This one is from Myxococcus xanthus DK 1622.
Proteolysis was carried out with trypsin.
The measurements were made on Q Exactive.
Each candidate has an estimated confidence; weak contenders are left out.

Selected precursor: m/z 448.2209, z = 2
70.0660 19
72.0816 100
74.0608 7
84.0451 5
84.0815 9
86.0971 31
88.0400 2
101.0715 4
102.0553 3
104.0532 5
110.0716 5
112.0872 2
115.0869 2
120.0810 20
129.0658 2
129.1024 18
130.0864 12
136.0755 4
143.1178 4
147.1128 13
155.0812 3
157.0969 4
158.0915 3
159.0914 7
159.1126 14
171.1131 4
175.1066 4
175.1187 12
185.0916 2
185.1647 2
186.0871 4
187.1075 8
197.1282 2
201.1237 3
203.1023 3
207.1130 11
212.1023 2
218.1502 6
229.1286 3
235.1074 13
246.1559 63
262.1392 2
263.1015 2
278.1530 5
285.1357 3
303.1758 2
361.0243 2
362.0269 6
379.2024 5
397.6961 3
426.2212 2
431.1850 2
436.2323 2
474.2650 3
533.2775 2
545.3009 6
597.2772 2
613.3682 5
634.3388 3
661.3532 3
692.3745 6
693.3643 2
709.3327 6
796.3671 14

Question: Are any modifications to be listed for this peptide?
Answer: None.

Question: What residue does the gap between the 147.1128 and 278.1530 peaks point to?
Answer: The spacing comes out at 131.0402. That corresponds to methionine (M), residue mass 131.0405.

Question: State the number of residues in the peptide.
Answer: A total of 8 residues.

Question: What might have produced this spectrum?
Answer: VSGSWTMK (confidence 99%)

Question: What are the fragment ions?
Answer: 72.0816 [imm V], 129.1024 [y1-H2O], 159.1126 [a2], 796.3671 [y7], 147.1128 [y1], 130.0864 [y1-NH3], 84.0815 [imm K-NH3], 187.1075 [b2], 74.0608 [imm T], 159.0914 [imm W], 709.3327 [y6], 278.1530 [y2], 379.2024 [y3], 104.0532 [imm M]

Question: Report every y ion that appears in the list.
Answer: y1, y2, y3, y6 and y7.

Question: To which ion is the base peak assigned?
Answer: For m/z 72.0816, the assignment is imm V: the immonium ion of valine.

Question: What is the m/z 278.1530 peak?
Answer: It is y2 at m/z 278.1530: the last 2 residues (MK), charge 1+.

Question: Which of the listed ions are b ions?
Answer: b2.